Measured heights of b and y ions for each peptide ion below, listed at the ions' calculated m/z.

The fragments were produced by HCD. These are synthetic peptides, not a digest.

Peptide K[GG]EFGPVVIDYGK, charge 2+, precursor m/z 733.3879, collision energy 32
    (147.1128; 27) <y1>
    (204.1343; 51) <y2>
    (367.1976; 70) <y3>
    (372.1878; 41) <b2>
    (482.2245; 62) <y4>
    (519.2562; 43) <b3>
    (576.2776; 13) <b4>
    (595.3086; 55) <y5>
    (694.3770; 34) <y6>
    (772.3988; 15) <b6>
    (793.4454; 7) <y7>
    (871.4672; 26) <b7>
    (890.4982; 47) <y8>
    (947.5197; 87) <y9>
    (1094.5880; 100) <y10>
    (1099.5782; 15) <b9>
    (1223.6306; 33) <y11>

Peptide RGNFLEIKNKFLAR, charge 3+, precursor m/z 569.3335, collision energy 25
    (495.3164; 67) <y8^2>
    (506.3085; 33) <y4>
    (717.3679; 100) <b6>
    (748.4464; 67) <y6>
    (830.4519; 33) <b7>

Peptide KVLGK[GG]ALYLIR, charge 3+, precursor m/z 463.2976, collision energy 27
    (175.1190; 8) <y1>
    (201.1472; 1) <y3^2>
    (228.1707; 4) <b2>
    (282.6788; 6) <y4^2>
    (288.2030; 14) <y2>
    (320.7107; 4) <b5^2>
    (339.2209; 3) <y5^2>
    (341.2547; 11) <b3>
    (356.2292; 4) <b6^2>
    (398.2762; 3) <b4>
    (401.2871; 40) <y3>
    (412.7713; 3) <b7^2>
    (494.3029; 2) <b8^2>
    (495.8084; 4) <y7^2>
    (524.3191; 5) <y8^2>
    (564.3504; 100) <y4>
    (580.8611; 5) <y9^2>
    (630.3953; 2) <y10^2>
    (640.4141; 9) <b5>
    (677.4344; 34) <y5>
    (711.4512; 16) <b6>
    (748.4716; 24) <y6>
    (824.5353; 9) <b7>
    (987.5986; 2) <b8>
    (1047.6310; 2) <y8>

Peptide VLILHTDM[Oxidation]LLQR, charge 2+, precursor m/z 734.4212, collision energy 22
    (175.1190; 16) <y1>
    (213.1598; 43) <b2>
    (303.1775; 12) <y2>
    (326.2438; 74) <b3>
    (416.2616; 9) <y3>
    (439.3279; 25) <b4>
    (515.2609; 75) <y8^2>
    (529.3456; 5) <y4>
    (571.8030; 88) <y9^2>
    (576.3868; 42) <b5>
    (628.3450; 89) <y10^2>
    (676.3810; 19) <y5>
    (677.4344; 18) <b6>
    (684.8870; 16) <y11^2>
    (791.4080; 24) <y6>
    (792.4614; 18) <b7>
    (892.4557; 77) <y7>
    (939.4968; 5) <b8>
    (1029.5146; 100) <y8>
    (1052.5809; 7) <b9>
    (1142.5986; 32) <y9>
    (1165.6649; 8) <b10>
    (1255.6827; 10) <y10>
    (1293.7235; 9) <b11>

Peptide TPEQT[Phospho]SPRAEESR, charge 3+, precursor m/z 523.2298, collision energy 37
    (175.1190; 19) <y1>
    (199.1077; 72) <b2>
    (262.1510; 100) <y2>
    (328.1503; 8) <b3>
    (374.1908; 3) <y6^2>
    (391.1936; 14) <y3>
    (422.7172; 49) <y7^2>
    (456.2089; 4) <b4>
    (466.2332; 63) <y8^2>
    (520.2361; 10) <y4>
    (591.2733; 18) <y5>
    (733.8172; 5) <y12^2>
    (844.4272; 2) <y7>

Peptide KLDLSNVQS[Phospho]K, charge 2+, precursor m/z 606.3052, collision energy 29
    (147.1128; 32) <y1>
    (242.1863; 68) <b2>
    (314.1112; 32) <y2>
    (357.2133; 95) <b3>
    (470.2973; 50) <b4>
    (655.2811; 14) <y5>
    (671.3723; 36) <b6>
    (742.3131; 55) <y6>
    (770.4407; 82) <b7>
    (855.3972; 73) <y7>
    (898.4993; 59) <b8>
    (970.4241; 100) <y8>
    (1083.5082; 45) <y9>

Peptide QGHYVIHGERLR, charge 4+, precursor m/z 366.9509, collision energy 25
    (175.1190; 6) <y1>
    (222.6557; 3) <y3^2>
    (256.4806; 16) <y6^3>
    (279.1452; 2) <b7^3>
    (288.2030; 2) <y2>
    (294.1752; 5) <y7^3>
    (315.6877; 35) <y5^2>
    (323.1462; 2) <b3>
    (327.1980; 4) <y8^3>
    (381.5525; 12) <y9^3>
    (384.2172; 100) <y6^2>
    (427.2388; 15) <y10^3>
    (440.7592; 73) <y7^2>
    (444.3041; 2) <y3>
    (446.2459; 9) <y11^3>
    (486.2096; 2) <b4>
    (490.2934; 31) <y8^2>
    (571.8251; 26) <y9^2>
    (585.2780; 2) <b5>
    (630.3682; 3) <y5>

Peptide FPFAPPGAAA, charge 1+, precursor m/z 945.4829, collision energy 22
    (463.2340; 4) <b4>
    (483.2562; 100) <y6>
    (554.2933; 9) <y7>
    (560.2867; 6) <b5>
    (657.3395; 1) <b6>
    (701.3617; 2) <y8>
    (714.3610; 3) <b7>
    (785.3981; 15) <b8>
    (798.4145; 1) <y9>
    (856.4352; 12) <b9>

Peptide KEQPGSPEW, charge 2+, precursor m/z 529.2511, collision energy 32
    (205.0972; 100) <y1>
    (258.1448; 6) <b2>
    (270.6425; 1) <b5^2>
    (314.1585; 2) <b6^2>
    (334.1397; 9) <y2>
    (362.6848; 2) <b7^2>
    (386.2034; 57) <b3>
    (431.1925; 71) <y3>
    (483.2562; 3) <b4>
    (518.2245; 8) <y4>
    (540.2776; 8) <b5>
    (575.2460; 2) <y5>
    (627.3097; 68) <b6>
    (672.2988; 41) <y6>
    (724.3624; 4) <b7>
    (853.4050; 72) <b8>

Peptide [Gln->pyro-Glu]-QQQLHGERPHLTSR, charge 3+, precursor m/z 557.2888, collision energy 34
    (175.1190; 8) <y1>
    (240.0979; 21) <b2>
    (307.1745; 1) <y5^2>
    (355.7008; 4) <y6^2>
    (363.1987; 4) <y3>
    (368.1565; 46) <b3>
    (433.7514; 9) <y7^2>
    (476.2827; 5) <y4>
    (480.7359; 3) <b8^2>
    (481.2405; 6) <b4>
    (498.2727; 5) <y8^2>
    (526.7834; 100) <y9^2>
    (595.3129; 100) <y10^2>
    (597.7917; 2) <b10^2>
    (613.3416; 2) <y5>
    (618.2994; 7) <b5>
    (651.8549; 32) <y11^2>
    (654.3338; 1) <b11^2>
    (675.3209; 1) <b6>
    (710.3944; 13) <y6>
    (715.8842; 11) <y12^2>
    (804.3635; 2) <b7>
    (960.4646; 1) <b8>

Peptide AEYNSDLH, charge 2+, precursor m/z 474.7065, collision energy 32
    (156.0768; 100) <y1>
    (201.0870; 63) <b2>
    (269.1608; 55) <y2>
    (384.1878; 17) <y3>
    (471.2198; 35) <y4>
    (585.2627; 52) <y5>
    (748.3260; 63) <y6>

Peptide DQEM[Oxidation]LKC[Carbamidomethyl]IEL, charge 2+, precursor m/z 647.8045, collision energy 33
    (132.1019; 73) <y1>
    (244.0928; 100) <b2>
    (261.1445; 14) <y2>
    (373.1354; 41) <b3>
    (374.2286; 8) <y3>
    (381.1786; 4) <b6^2>
    (461.1939; 22) <b7^2>
    (517.7359; 2) <b8^2>
    (520.1708; 45) <b4>
    (633.2549; 29) <b5>
    (662.3542; 24) <y5>
    (761.3498; 12) <b6>
    (775.4382; 8) <y6>
    (921.3805; 49) <b7>
    (1034.4645; 16) <b8>
    (1163.5071; 6) <b9>

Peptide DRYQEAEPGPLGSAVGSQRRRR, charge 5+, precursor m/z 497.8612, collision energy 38
    (175.1190; 100) <y1>
    (272.1353; 16) <b2>
    (282.1323; 5) <b4^2>
    (331.2201; 3) <y2>
    (346.6536; 5) <b5^2>
    (382.1721; 3) <b6^2>
    (410.5693; 21) <y11^3>
    (435.1987; 13) <b3>
    (448.2640; 11) <y12^3>
    (480.6149; 47) <y13^3>
    (499.6221; 31) <y14^3>
    (507.8050; 9) <y8^2>
    (531.9730; 24) <y15^3>
    (543.3236; 6) <y9^2>
    (563.2573; 36) <b4>
    (586.8396; 15) <y10^2>
    (615.3503; 80) <y11^2>
    (671.8923; 37) <y12^2>
    (692.2998; 72) <b5>
    (720.4188; 15) <y13^2>
    (736.3442; 5) <b14^2>
    (748.9294; 32) <y14^2>
    (763.3369; 37) <b6>
    (892.3795; 19) <b7>

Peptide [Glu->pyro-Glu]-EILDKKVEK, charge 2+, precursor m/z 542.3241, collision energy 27
    (147.1128; 85) <y1>
    (225.1234; 8) <b2>
    (276.1554; 43) <y2>
    (316.2105; 38) <y5^2>
    (338.2074; 33) <b3>
    (373.7240; 38) <y6^2>
    (375.2238; 31) <y3>
    (430.2660; 93) <y7^2>
    (453.2344; 35) <b4>
    (469.2713; 20) <b8^2>
    (503.3188; 59) <y4>
    (581.3293; 7) <b5>
    (631.4138; 97) <y5>
    (709.4243; 31) <b6>
    (746.4407; 65) <y6>
    (808.4927; 57) <b7>
    (859.5247; 12) <y7>
    (937.5353; 100) <b8>